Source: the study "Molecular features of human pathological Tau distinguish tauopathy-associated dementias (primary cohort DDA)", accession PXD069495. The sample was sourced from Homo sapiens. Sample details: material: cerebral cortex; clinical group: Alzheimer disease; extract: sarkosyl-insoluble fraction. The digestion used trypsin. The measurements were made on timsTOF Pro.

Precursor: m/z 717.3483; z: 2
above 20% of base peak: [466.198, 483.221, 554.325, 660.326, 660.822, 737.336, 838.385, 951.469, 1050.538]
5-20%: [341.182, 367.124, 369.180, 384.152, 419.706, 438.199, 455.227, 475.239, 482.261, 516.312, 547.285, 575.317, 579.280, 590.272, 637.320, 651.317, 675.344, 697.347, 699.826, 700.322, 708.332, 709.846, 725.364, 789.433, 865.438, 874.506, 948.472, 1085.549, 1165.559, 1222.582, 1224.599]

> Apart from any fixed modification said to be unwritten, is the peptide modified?
No modifications to list.

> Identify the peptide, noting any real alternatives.
1. NPGDVITFDNWR (99%)

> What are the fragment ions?
475.239,y3+
590.272,y4+
737.336,y5+
838.385,y6+
951.469,y7+
1050.538,y8+
1165.559,y9+
1222.582,y10+
660.326,y11++
384.152,b4+
483.221,b5+
697.347,b7+
651.317,y11-H2O++
367.124,b4-NH3+
466.198,b5-NH3+
579.280,b6-NH3+
455.227,a5+
708.332,parent-H2O++
369.180,int PGDV
482.261,int PGDVI
660.822,y11++ iso1

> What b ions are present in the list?
b4, b5 and b7.